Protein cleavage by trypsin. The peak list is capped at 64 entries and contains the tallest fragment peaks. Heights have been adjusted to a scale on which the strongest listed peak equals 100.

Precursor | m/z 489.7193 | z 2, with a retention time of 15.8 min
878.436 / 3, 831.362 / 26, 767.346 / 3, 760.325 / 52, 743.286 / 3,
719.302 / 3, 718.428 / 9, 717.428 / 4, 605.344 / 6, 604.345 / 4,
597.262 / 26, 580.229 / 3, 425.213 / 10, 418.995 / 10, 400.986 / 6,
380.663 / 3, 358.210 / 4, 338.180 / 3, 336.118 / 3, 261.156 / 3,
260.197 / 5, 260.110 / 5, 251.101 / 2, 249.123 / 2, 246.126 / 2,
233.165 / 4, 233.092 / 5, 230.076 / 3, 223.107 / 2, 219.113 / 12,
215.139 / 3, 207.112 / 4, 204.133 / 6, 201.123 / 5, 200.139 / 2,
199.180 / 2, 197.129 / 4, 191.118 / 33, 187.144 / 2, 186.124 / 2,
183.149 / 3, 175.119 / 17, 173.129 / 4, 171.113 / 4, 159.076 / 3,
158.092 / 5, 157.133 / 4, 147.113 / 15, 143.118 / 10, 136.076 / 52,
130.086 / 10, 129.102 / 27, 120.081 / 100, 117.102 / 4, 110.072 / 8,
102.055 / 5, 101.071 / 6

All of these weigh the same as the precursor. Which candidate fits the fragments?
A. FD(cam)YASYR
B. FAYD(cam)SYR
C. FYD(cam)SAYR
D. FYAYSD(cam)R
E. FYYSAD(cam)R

Answer: B
Ion matches (b and y): 4 for A, 8 for B, 3 for C, 3 for D and 2 for E.

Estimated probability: 0.90
Peak annotations: {"imm(F)": 120.081, "imm(Y)": 136.076, "y1-NH3": 158.092, "y1": 175.119, "a2": 191.118, "b2": 219.113, "int. SY-CO": 223.107, "int. SY-H2O": 233.092, "int. SY": 251.101, "int. YD(cam)": 336.118, "y2": 338.180, "y5 2+": 380.663, "y3": 425.213, "y4-NH3": 580.229, "y4": 597.262, "y5": 760.325, "y6": 831.362}